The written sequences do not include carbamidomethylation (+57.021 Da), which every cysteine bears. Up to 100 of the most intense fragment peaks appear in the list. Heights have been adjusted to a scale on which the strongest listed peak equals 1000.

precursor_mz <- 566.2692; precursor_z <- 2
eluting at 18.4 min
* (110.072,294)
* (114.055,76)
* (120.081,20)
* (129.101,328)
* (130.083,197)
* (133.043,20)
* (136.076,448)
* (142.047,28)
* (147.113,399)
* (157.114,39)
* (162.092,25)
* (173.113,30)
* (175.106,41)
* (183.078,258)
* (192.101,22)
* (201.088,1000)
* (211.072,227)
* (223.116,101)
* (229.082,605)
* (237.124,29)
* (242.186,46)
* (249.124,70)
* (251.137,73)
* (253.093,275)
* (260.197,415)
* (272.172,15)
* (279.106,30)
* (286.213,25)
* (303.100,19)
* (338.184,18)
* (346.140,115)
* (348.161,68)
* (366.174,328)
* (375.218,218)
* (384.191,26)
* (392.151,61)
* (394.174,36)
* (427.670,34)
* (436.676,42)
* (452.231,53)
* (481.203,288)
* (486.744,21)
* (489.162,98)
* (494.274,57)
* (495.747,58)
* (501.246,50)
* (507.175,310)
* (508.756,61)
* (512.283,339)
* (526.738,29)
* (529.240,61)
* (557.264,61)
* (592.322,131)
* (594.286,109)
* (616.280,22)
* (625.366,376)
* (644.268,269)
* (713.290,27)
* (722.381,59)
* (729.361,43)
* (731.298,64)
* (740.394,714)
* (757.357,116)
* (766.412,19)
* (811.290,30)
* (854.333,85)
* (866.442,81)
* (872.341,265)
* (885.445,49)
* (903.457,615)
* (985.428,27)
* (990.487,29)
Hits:
1. (+26.02)-DSYDLHDLK	0.85
Mods: an acetaldehyde adduct on the N-terminus; Theoretical neutral mass: 1130.5244 Da; Intensity explained: 75%; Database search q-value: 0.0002; Source protein: Apolipoprotein B-100 (APOB, P04114); Residues: 2187-2195; Taxon: Homo sapiens
Labelled peaks: 201.088 a2, 740.394 y6, 903.457 y7, 229.082 b2, 136.076 imm. Y, 260.197 y2, 147.113 y1, 625.366 y5, 512.283 y4, 366.174 int(DLH), 129.101 y1-H2O, 507.175 b4, 110.072 imm. H, 481.203 int(DLHD), 253.093 int(HD), 872.341 b7, 211.072 b2-H2O, 489.162 b4-H2O, 854.333 b7-H2O, 114.055 a1, 557.264 precursor-H2O(2+), 529.240 int(YDLH), 722.381 y6-H2O, 495.747 y8(2+), 494.274 y4-H2O, 452.231 y7(2+), 885.445 y7-H2O, 242.186 y2-H2O, 436.676 b7(2+), 427.670 b7-H2O(2+), 990.487 y8, 985.428 b8, 486.744 y8-H2O(2+)

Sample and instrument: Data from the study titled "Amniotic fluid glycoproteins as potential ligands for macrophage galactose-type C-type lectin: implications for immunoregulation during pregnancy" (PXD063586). Sample origin: Homo sapiens. Proteins were cut into peptides with trypsin. Recorded on Orbitrap Exploris 480.